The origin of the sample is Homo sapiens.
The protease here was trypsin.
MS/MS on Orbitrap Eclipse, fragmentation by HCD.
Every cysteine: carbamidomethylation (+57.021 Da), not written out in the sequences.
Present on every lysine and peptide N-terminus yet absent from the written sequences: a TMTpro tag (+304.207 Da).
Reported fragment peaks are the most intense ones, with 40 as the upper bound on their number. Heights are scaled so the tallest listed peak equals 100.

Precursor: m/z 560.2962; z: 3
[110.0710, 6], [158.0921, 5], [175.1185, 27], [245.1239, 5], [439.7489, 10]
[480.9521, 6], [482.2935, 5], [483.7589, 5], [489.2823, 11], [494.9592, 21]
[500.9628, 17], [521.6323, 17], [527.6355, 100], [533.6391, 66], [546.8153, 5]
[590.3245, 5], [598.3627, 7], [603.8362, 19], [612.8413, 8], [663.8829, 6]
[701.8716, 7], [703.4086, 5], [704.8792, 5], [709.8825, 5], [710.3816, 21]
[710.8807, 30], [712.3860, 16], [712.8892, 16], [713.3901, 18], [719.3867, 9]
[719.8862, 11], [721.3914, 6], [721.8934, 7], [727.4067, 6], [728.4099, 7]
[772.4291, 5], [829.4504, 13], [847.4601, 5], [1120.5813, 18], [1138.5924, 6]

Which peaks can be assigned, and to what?
527.64	p-H3PO4 3+
175.12	y1
603.84	b9-H3PO4 2+
1120.58	y11-H3PO4
829.45	y8-H3PO4
489.28	y4
439.75	b6-H3PO4 2+
598.36	b3-NH3
110.07	imm(H)
772.43	y7-H3PO4
703.41	y6
483.76	y9-H3PO4 2+
158.09	y1-NH3
546.82	b8-H3PO4 2+
245.12	y2-NH3
590.32	y5

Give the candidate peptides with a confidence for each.
RPGHGS(+79.97)LTNISR
Reliability: 0.99

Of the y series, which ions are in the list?
y1, y4, y5 and y6.

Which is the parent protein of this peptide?
SLIT-ROBO Rho GTPase-activating protein 1 (SRGAP1, Q7Z6B7), residues 912 to 923.

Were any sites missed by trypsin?
No, none.